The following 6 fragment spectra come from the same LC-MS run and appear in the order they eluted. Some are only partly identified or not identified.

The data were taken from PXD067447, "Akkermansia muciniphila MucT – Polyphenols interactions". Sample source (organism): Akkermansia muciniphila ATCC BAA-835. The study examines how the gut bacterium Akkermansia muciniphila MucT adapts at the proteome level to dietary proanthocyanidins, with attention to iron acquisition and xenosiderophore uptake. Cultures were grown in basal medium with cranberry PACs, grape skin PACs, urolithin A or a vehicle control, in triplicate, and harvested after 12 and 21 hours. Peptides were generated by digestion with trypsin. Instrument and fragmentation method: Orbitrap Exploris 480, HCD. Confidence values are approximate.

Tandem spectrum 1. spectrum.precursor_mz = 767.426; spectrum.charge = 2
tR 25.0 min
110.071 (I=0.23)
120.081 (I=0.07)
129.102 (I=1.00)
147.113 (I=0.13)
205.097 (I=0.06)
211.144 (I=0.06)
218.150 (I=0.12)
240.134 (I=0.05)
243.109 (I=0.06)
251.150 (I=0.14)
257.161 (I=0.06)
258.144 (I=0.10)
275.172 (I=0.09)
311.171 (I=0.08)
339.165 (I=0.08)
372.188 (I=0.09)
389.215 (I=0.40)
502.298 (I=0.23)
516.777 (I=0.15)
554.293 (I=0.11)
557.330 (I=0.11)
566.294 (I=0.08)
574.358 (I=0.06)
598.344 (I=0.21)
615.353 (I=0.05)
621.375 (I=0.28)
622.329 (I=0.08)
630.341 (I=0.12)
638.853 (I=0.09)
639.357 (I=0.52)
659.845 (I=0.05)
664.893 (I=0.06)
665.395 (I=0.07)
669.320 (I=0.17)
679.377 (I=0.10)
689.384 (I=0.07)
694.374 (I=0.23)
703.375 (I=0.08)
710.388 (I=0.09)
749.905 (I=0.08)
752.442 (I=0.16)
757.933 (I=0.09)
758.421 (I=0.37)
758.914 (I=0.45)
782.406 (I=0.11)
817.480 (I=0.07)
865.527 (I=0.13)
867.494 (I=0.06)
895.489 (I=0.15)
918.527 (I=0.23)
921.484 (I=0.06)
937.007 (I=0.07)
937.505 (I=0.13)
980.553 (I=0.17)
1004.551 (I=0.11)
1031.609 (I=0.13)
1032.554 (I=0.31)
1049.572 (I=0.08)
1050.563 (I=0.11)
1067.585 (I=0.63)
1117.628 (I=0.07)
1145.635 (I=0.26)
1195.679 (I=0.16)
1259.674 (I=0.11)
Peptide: AN[Ammonia-loss]GLKSDLIHINQK
Match confidence: 0.50
Marked peaks:
110.071 (I=0.23) imm. H
120.081 (I=0.07) none
129.102 (I=1.00) y1-H2O
147.113 (I=0.13) y1
205.097 (I=0.06) none
211.144 (I=0.06) none
218.150 (I=0.12) none
240.134 (I=0.05) none
243.109 (I=0.06) NQ internal
251.150 (I=0.14) IH internal
257.161 (I=0.06) y2-H2O
258.144 (I=0.10) y2-NH3
275.172 (I=0.09) y2
311.171 (I=0.08) a4
339.165 (I=0.08) b4
372.188 (I=0.09) y3-NH3
389.215 (I=0.40) y3
502.298 (I=0.23) y4
516.777 (I=0.15) b10++
554.293 (I=0.11) b6
557.330 (I=0.11) none
566.294 (I=0.08) none
574.358 (I=0.06) none
598.344 (I=0.21) y10++
615.353 (I=0.05) none
621.375 (I=0.28) none
622.329 (I=0.08) y5-NH3
630.341 (I=0.12) b12++
638.853 (I=0.09) none
639.357 (I=0.52) y5
659.845 (I=0.05) none
664.893 (I=0.06) none
665.395 (I=0.07) none
669.320 (I=0.17) b7
679.377 (I=0.10) none
689.384 (I=0.07) none
694.374 (I=0.23) b13++
703.375 (I=0.08) none
710.388 (I=0.09) none
749.905 (I=0.08) none
752.442 (I=0.16) y6
757.933 (I=0.09) none
758.421 (I=0.37) parent-H2O++
758.914 (I=0.45) parent-NH3++
782.406 (I=0.11) b8
817.480 (I=0.07) none
865.527 (I=0.13) y7
867.494 (I=0.06) a9
895.489 (I=0.15) b9
918.527 (I=0.23) none
921.484 (I=0.06) none
937.007 (I=0.07) none
937.505 (I=0.13) none
980.553 (I=0.17) y8
1004.551 (I=0.11) a10
1031.609 (I=0.13) none
1032.554 (I=0.31) b10
1049.572 (I=0.08) y9-H2O
1050.563 (I=0.11) y9-NH3
1067.585 (I=0.63) y9
1117.628 (I=0.07) none
1145.635 (I=0.26) b11
1195.679 (I=0.16) y10
1259.674 (I=0.11) b12

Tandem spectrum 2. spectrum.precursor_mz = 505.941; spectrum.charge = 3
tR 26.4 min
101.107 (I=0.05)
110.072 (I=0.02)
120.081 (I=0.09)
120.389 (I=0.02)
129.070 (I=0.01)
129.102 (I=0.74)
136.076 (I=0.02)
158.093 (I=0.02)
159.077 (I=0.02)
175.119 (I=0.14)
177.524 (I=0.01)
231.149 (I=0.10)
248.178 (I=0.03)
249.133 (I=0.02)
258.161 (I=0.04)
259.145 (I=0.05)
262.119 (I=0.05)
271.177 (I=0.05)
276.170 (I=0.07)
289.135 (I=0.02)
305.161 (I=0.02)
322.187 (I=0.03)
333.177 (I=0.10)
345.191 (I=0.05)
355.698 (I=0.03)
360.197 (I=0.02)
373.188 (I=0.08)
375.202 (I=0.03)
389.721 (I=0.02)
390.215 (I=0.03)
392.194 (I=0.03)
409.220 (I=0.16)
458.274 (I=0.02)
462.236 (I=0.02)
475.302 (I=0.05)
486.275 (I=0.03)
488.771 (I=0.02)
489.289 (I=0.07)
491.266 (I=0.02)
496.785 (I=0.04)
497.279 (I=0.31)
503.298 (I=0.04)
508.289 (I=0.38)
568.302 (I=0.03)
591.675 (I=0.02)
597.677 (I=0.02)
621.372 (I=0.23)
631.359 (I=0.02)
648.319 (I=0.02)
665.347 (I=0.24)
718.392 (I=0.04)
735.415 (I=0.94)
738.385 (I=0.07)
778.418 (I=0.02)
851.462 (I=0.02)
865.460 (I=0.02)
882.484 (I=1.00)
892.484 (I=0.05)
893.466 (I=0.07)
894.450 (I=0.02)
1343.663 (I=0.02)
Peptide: FGKEYLLPAHQGR
Match confidence: 0.85
Order not shown by the fragments: F1-E4, Y5-L6, Q11-G12
Marked peaks:
101.107 (I=0.05) imm. K
110.072 (I=0.02) imm. H
120.081 (I=0.09) imm. F
120.389 (I=0.02) none
129.070 (I=0.01) none
129.102 (I=0.74) none
136.076 (I=0.02) imm. Y
158.093 (I=0.02) y1-NH3
159.077 (I=0.02) none
175.119 (I=0.14) y1
177.524 (I=0.01) none
231.149 (I=0.10) none
248.178 (I=0.03) none
249.133 (I=0.02) y4++
258.161 (I=0.04) none
259.145 (I=0.05) none
262.119 (I=0.05) none
271.177 (I=0.05) none
276.170 (I=0.07) none
289.135 (I=0.02) none
305.161 (I=0.02) none
322.187 (I=0.03) none
333.177 (I=0.10) y6++
345.191 (I=0.05) none
355.698 (I=0.03) none
360.197 (I=0.02) y3
373.188 (I=0.08) none
375.202 (I=0.03) none
389.721 (I=0.02) y7++
390.215 (I=0.03) none
392.194 (I=0.03) none
409.220 (I=0.16) none
458.274 (I=0.02) none
462.236 (I=0.02) b4
475.302 (I=0.05) none
486.275 (I=0.03) none
488.771 (I=0.02) none
489.289 (I=0.07) none
491.266 (I=0.02) none
496.785 (I=0.04) none
497.279 (I=0.31) none
503.298 (I=0.04) none
508.289 (I=0.38) none
568.302 (I=0.03) y5
591.675 (I=0.02) none
597.677 (I=0.02) none
621.372 (I=0.23) none
631.359 (I=0.02) none
648.319 (I=0.02) y6-NH3
665.347 (I=0.24) y6
718.392 (I=0.04) none
735.415 (I=0.94) none
738.385 (I=0.07) b6
778.418 (I=0.02) y7
851.462 (I=0.02) b7
865.460 (I=0.02) none
882.484 (I=1.00) none
892.484 (I=0.05) none
893.466 (I=0.07) none
894.450 (I=0.02) none
1343.663 (I=0.02) none

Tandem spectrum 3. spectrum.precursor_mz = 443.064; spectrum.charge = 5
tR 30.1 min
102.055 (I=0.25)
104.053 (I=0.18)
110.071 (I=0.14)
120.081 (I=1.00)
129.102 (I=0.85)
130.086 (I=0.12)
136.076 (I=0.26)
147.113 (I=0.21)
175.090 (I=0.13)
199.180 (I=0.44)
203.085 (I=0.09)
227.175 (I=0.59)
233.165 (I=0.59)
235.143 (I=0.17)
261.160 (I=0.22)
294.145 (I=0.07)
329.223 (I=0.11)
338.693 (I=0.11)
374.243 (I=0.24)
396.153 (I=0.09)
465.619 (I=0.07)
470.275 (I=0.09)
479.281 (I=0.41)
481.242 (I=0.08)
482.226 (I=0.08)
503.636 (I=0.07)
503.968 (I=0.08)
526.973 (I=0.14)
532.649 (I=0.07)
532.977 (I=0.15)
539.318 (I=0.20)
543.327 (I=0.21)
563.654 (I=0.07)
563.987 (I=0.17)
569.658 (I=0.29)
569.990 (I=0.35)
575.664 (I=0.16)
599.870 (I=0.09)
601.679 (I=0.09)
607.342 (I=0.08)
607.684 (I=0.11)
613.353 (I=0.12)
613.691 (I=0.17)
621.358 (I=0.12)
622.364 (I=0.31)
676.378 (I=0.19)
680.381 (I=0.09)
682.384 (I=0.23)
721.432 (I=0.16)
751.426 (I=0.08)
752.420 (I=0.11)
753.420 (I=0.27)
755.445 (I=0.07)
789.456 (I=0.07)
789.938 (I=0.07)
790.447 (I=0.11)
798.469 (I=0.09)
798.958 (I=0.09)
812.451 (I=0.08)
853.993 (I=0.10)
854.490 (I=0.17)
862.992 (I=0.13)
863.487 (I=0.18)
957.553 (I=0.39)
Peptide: no confident match

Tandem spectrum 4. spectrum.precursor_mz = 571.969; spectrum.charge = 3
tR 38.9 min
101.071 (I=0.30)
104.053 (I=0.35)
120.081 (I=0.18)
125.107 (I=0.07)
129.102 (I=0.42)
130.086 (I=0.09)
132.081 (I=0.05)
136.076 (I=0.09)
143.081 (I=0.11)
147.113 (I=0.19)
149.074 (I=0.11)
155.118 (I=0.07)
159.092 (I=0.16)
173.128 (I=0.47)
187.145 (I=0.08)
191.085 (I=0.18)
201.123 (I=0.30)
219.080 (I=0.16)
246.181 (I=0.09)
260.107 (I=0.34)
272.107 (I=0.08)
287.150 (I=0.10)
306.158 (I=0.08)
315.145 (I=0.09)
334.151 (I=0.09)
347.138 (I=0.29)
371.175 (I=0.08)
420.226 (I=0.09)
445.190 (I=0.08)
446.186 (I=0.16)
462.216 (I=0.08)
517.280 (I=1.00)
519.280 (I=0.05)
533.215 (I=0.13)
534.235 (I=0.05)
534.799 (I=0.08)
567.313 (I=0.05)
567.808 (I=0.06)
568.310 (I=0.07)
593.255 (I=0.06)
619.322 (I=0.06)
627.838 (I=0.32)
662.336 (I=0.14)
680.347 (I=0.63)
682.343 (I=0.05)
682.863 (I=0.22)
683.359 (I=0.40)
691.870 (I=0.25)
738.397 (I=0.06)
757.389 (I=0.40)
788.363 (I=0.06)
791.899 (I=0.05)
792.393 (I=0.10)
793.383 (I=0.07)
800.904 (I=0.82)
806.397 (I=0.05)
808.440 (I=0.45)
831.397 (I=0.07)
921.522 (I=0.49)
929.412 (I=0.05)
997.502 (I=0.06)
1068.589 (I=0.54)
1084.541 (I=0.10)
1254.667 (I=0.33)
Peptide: LSMQWFLKYPC[Propionamide]VK
Match confidence: 0.90
Order not shown by the fragments: none
Marked peaks:
101.071 (I=0.30) imm. Q
104.053 (I=0.35) imm. M
120.081 (I=0.18) imm. F
125.107 (I=0.07) none
129.102 (I=0.42) y1-H2O
130.086 (I=0.09) y1-NH3
132.081 (I=0.05) none
136.076 (I=0.09) imm. Y
143.081 (I=0.11) none
147.113 (I=0.19) y1
149.074 (I=0.11) none
155.118 (I=0.07) none
159.092 (I=0.16) imm. W
173.128 (I=0.47) a2
187.145 (I=0.08) none
191.085 (I=0.18) SM-CO internal
201.123 (I=0.30) b2
219.080 (I=0.16) SM internal
246.181 (I=0.09) y2
260.107 (I=0.34) MQ internal
272.107 (I=0.08) PC[Propionamide] internal
287.150 (I=0.10) QW-CO internal
306.158 (I=0.08) none
315.145 (I=0.09) QW internal
334.151 (I=0.09) none
347.138 (I=0.29) SMQ internal
371.175 (I=0.08) PC[Propionamide]V internal
420.226 (I=0.09) y3
445.190 (I=0.08) none
446.186 (I=0.16) MQW internal
462.216 (I=0.08) QWF internal
517.280 (I=1.00) y4
519.280 (I=0.05) none
533.215 (I=0.13) SMQW internal
534.235 (I=0.05) YPC[Propionamide]V internal
534.799 (I=0.08) y8++
567.313 (I=0.05) none
567.808 (I=0.06) none
568.310 (I=0.07) none
593.255 (I=0.06) MQWF internal
619.322 (I=0.06) y9-NH3++
627.838 (I=0.32) y9++
662.336 (I=0.14) none
680.347 (I=0.63) y5
682.343 (I=0.05) none
682.863 (I=0.22) none
683.359 (I=0.40) y10-NH3++
691.870 (I=0.25) y10++
738.397 (I=0.06) none
757.389 (I=0.40) y11++
788.363 (I=0.06) none
791.899 (I=0.05) y12-H2O++
792.393 (I=0.10) y12-NH3++
793.383 (I=0.07) none
800.904 (I=0.82) y12++
806.397 (I=0.05) none
808.440 (I=0.45) y6
831.397 (I=0.07) none
921.522 (I=0.49) y7
929.412 (I=0.05) none
997.502 (I=0.06) none
1068.589 (I=0.54) y8
1084.541 (I=0.10) none
1254.667 (I=0.33) y9

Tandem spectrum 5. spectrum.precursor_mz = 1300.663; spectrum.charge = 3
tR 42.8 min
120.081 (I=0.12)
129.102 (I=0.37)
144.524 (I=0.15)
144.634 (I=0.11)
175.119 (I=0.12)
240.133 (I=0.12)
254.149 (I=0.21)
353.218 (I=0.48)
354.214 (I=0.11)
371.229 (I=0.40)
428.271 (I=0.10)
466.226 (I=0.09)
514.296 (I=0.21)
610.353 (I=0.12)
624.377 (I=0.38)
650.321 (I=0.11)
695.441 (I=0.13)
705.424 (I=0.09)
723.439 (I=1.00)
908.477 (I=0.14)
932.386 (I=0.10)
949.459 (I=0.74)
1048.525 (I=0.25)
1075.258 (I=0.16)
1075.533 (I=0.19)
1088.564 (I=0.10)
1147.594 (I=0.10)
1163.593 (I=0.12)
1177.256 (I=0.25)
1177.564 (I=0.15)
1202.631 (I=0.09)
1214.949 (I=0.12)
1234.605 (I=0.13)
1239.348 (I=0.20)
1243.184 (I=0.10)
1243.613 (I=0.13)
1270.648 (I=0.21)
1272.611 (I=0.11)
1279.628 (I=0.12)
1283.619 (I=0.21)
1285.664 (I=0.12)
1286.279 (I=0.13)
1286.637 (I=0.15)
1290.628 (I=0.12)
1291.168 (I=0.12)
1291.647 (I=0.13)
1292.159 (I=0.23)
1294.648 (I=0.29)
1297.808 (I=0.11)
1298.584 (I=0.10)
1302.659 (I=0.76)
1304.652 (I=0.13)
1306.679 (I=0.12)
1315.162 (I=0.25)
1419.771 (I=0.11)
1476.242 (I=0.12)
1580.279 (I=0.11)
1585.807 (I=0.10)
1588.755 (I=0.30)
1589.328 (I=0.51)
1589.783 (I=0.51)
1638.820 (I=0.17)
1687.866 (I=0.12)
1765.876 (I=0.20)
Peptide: KELPGVVPFTSDGPNDWMIKN[Deamidated]GTLPGVVPAMNFGGGAK via the M+1 peak
Match confidence: 0.90
Order not shown by the fragments: K1-L3, P4-V6, P8-D12, P14-I19, N21-G26, P29-M31, N32-K38
Marked peaks:
120.081 (I=0.12) imm. F
129.102 (I=0.37) y1-H2O
144.524 (I=0.15) none
144.634 (I=0.11) none
175.119 (I=0.12) none
240.133 (I=0.12) b2-H2O
254.149 (I=0.21) b5-H2O++
353.218 (I=0.48) b3-H2O
354.214 (I=0.11) none
371.229 (I=0.40) b3
428.271 (I=0.10) none
466.226 (I=0.09) none
514.296 (I=0.21) none
610.353 (I=0.12) none
624.377 (I=0.38) b6
650.321 (I=0.11) y7
695.441 (I=0.13) a7
705.424 (I=0.09) b7-H2O
723.439 (I=1.00) b7
908.477 (I=0.14) y19++
932.386 (I=0.10) none
949.459 (I=0.74) y10
1048.525 (I=0.25) y11
1075.258 (I=0.16) none
1075.533 (I=0.19) none
1088.564 (I=0.10) none
1147.594 (I=0.10) y12
1163.593 (I=0.12) none
1177.256 (I=0.25) none
1177.564 (I=0.15) none
1202.631 (I=0.09) none
1214.949 (I=0.12) none
1234.605 (I=0.13) b23-NH3++
1239.348 (I=0.20) none
1243.184 (I=0.10) none
1243.613 (I=0.13) none
1270.648 (I=0.21) none
1272.611 (I=0.11) none
1279.628 (I=0.12) none
1283.619 (I=0.21) none
1285.664 (I=0.12) none
1286.279 (I=0.13) none
1286.637 (I=0.15) y25++
1290.628 (I=0.12) b24-H2O++
1291.168 (I=0.12) none
1291.647 (I=0.13) none
1292.159 (I=0.23) none
1294.648 (I=0.29) parent-NH3+++
1297.808 (I=0.11) none
1298.584 (I=0.10) none
1302.659 (I=0.76) none
1304.652 (I=0.13) none
1306.679 (I=0.12) none
1315.162 (I=0.25) y26++
1419.771 (I=0.11) none
1476.242 (I=0.12) none
1580.279 (I=0.11) none
1585.807 (I=0.10) none
1588.755 (I=0.30) y31++
1589.328 (I=0.51) none
1589.783 (I=0.51) none
1638.820 (I=0.17) none
1687.866 (I=0.12) y18
1765.876 (I=0.20) none

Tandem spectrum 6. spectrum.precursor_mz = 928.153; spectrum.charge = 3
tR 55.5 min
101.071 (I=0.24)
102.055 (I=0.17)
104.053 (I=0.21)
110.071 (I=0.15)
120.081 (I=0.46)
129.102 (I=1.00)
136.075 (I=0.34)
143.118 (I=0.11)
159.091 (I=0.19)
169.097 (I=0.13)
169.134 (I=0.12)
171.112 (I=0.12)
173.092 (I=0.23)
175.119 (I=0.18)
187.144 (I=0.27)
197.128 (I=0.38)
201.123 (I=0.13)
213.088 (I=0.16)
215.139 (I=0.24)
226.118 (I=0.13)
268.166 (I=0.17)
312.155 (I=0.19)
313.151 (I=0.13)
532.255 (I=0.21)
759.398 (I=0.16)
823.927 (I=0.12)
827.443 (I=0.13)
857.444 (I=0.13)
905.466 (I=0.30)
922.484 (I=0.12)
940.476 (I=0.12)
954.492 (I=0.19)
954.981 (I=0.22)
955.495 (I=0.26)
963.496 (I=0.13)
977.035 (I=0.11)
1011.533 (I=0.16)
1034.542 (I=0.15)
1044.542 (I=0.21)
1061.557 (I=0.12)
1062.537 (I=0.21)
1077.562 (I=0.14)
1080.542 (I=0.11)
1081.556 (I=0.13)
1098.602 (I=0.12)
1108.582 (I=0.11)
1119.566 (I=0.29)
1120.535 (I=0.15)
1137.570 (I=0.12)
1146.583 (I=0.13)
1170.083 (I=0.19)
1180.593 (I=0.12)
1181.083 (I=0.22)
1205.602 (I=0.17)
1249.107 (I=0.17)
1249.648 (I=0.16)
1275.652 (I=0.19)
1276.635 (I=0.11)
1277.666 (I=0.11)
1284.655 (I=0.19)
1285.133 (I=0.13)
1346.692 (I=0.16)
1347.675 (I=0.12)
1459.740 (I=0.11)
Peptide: LTASATDTLVYSVLAECGVKN[Deamidated]LPMER
Match confidence: 0.55
Next best: LTASATDTLVYSVLAECGVKNLPMER via the M+1 peak, probability 0.35
Marked peaks for the leading candidate:
101.071 (I=0.24) none
102.055 (I=0.17) imm. E
104.053 (I=0.21) imm. M
110.071 (I=0.15) none
120.081 (I=0.46) none
129.102 (I=1.00) none
136.075 (I=0.34) imm. Y
143.118 (I=0.11) none
159.091 (I=0.19) none
169.097 (I=0.13) none
169.134 (I=0.12) none
171.112 (I=0.12) none
173.092 (I=0.23) none
175.119 (I=0.18) y1
187.144 (I=0.27) a2
197.128 (I=0.38) b2-H2O
201.123 (I=0.13) none
213.088 (I=0.16) none
215.139 (I=0.24) b2
226.118 (I=0.13) none
268.166 (I=0.17) b3-H2O
312.155 (I=0.19) none
313.151 (I=0.13) none
532.255 (I=0.21) y4
759.398 (I=0.16) none
823.927 (I=0.12) y15++
827.443 (I=0.13) none
857.444 (I=0.13) none
905.466 (I=0.30) none
922.484 (I=0.12) none
940.476 (I=0.12) none
954.492 (I=0.19) none
954.981 (I=0.22) y17++
955.495 (I=0.26) b10-H2O
963.496 (I=0.13) none
977.035 (I=0.11) none
1011.533 (I=0.16) y18++
1034.542 (I=0.15) none
1044.542 (I=0.21) y9
1061.557 (I=0.12) none
1062.537 (I=0.21) none
1077.562 (I=0.14) none
1080.542 (I=0.11) none
1081.556 (I=0.13) none
1098.602 (I=0.12) none
1108.582 (I=0.11) none
1119.566 (I=0.29) y20++
1120.535 (I=0.15) none
1137.570 (I=0.12) none
1146.583 (I=0.13) none
1170.083 (I=0.19) y21++
1180.593 (I=0.12) none
1181.083 (I=0.22) none
1205.602 (I=0.17) y22++
1249.107 (I=0.17) y23++
1249.648 (I=0.16) none
1275.652 (I=0.19) y24-H2O++
1276.635 (I=0.11) none
1277.666 (I=0.11) none
1284.655 (I=0.19) y24++
1285.133 (I=0.13) none
1346.692 (I=0.16) none
1347.675 (I=0.12) none
1459.740 (I=0.11) none